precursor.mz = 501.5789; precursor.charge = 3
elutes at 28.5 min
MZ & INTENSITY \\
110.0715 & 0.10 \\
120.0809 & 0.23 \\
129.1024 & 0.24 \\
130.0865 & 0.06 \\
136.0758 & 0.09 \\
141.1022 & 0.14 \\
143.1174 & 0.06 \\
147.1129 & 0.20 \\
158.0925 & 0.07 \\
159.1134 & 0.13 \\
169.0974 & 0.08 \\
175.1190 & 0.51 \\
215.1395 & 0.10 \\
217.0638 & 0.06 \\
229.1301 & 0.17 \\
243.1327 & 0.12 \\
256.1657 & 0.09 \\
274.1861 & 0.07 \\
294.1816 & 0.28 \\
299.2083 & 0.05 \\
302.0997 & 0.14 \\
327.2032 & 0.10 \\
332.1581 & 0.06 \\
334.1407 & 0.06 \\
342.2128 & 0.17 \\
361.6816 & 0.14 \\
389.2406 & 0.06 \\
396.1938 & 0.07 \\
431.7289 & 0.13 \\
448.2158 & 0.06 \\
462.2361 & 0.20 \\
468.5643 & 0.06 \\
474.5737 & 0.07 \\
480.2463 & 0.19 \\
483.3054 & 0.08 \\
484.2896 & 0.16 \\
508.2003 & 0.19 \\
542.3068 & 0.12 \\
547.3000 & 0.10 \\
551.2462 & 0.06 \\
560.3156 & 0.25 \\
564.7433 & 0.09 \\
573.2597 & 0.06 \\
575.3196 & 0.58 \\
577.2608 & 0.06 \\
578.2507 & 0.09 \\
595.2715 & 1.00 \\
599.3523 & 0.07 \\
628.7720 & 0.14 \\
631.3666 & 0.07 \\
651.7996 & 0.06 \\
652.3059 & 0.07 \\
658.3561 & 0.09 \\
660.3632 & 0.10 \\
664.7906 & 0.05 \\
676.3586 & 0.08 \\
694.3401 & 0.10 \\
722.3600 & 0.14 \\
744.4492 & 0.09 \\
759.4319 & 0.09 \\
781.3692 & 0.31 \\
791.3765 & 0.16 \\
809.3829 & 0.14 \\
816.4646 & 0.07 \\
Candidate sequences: {"KGEFLM(ox)SVN(deam)GEFK": "99%"}
Mods: oxidation on M6 and deamidation on N9 | Chemical formula: C67H103N15O22S | Calculated monoisotopic mass: 1501.7123 Da | Precursor error: +1.7 ppm | Bonds covered: 8 of 12 | Measured neutral mass: 1501.715 Da
Labelled peaks:
595.2715	y5+
575.3196	b5+
781.3692	y7+
294.1816	y2+
129.1024	y1-H2O+
120.0809	immonium F
462.2361	b4+
147.1129	y1+
480.2463	y4+
791.3765	b7-H2O+
722.3600	b6+
809.3829	b7+
361.6816	b6++
302.0997	internal-N(deam)GE
694.3401	y6+
578.2507	y5-NH3+
658.3561	b6-CH4SO+
169.0974	b2-NH3+
396.1938	b7-H2O++
130.0865	y1-NH3+
577.2608	y5-H2O+
334.1407	internal-GEF

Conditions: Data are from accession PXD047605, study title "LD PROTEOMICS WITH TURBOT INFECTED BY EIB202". Origin (species): Scophthalmus maximus. The sample: material: liver lipid droplets; time: 48 hours post-injection; treatment: PBS injection (control). Peptides were produced with trypsin as the protease. These are HCD spectra acquired on Q Exactive HF.